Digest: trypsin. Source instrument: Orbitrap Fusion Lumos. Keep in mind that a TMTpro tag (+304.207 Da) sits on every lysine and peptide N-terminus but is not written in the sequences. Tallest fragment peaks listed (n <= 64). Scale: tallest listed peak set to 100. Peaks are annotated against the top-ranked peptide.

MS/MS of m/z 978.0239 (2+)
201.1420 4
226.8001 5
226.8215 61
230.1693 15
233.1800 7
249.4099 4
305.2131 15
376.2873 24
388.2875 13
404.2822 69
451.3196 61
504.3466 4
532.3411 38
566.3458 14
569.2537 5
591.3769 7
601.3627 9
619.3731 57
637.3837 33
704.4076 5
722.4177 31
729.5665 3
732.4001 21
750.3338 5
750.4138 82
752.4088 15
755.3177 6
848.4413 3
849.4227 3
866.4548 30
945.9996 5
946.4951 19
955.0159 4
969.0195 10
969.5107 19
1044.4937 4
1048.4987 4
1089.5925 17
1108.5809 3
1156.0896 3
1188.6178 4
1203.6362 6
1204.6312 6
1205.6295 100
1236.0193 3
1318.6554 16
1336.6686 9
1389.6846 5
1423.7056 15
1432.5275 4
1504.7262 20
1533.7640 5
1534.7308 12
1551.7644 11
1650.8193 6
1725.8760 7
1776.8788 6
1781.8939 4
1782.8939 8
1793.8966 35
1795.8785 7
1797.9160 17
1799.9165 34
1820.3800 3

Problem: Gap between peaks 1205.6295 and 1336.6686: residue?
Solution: The residue matching the gap of 131.0391 is methionine (M), residue mass 131.0405.

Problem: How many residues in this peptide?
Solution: Residues: 12.

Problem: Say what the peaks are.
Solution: {"451.32": "y_1", "566.35": "y_2", "637.38": "y_3", "752.41": "y_4", "866.45": "y_5", "1108.58": "y_7", "1205.63": "y_8", "1336.67": "y_9", "1423.71": "y_10", "1551.76": "y_11", "404.28": "b_1", "532.34": "b_2", "619.37": "b_3", "750.41": "b_4", "1089.59": "b_7", "1203.64": "b_8", "1318.66": "b_9", "1504.73": "b_11", "848.44": "y_5-H2O", "849.42": "y_5-NH3", "1533.76": "y_11-H2O", "1534.73": "y_11-NH3", "601.36": "b_3-H2O", "732.40": "b_4-H2O", "376.29": "a_1", "504.35": "a_2", "591.38": "a_3", "722.42": "a_4", "969.02": "precursor-H2O++", "969.51": "precursor-NH3++", "569.25": "PEIND internal", "305.21": "tag ion", "1204.63": "b_8 isotope"}

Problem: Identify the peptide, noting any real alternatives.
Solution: VQSMPEINDADK (prob. 0.99)